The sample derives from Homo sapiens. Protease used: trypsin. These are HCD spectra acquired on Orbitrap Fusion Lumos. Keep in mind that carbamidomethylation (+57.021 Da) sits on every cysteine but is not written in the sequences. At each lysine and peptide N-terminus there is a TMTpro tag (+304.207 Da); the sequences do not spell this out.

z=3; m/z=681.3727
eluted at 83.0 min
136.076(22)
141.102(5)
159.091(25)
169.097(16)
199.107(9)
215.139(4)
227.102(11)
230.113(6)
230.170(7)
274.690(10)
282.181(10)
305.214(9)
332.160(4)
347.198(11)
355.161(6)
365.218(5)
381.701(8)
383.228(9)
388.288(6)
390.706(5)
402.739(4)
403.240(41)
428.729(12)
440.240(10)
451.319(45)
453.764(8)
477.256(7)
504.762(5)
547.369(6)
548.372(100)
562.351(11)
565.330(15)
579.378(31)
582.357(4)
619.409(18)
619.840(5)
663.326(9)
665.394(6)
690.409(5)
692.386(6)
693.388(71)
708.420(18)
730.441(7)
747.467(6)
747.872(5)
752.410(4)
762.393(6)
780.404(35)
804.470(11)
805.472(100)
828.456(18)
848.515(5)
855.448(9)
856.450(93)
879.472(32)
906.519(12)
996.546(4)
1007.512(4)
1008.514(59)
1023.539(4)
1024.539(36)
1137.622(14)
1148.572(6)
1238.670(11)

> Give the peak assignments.
y1 +K	451.319
y2 +P	548.372
y2²⁺	274.690
y3 +A	619.409
y4 +Q	747.467
y5 +T	848.515
b5	780.404
b6 +V	879.472
b7 +E	1008.514
y4-NH3	730.441
b4-H2O	663.326
b5-H2O	762.393
a5	752.410
immonium W	159.091
whole tag	305.214

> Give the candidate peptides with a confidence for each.
DSSSVVEWTQAPK
Assignment confidence: confident, 99%

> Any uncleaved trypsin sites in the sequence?
Missed sites: 0.

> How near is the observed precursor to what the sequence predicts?
The calculated m/z is 681.3732, so the error is -0.7 ppm.

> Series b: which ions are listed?
b5, b6 and b7.

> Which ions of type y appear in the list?
y1, y2, y3, y4 and y5.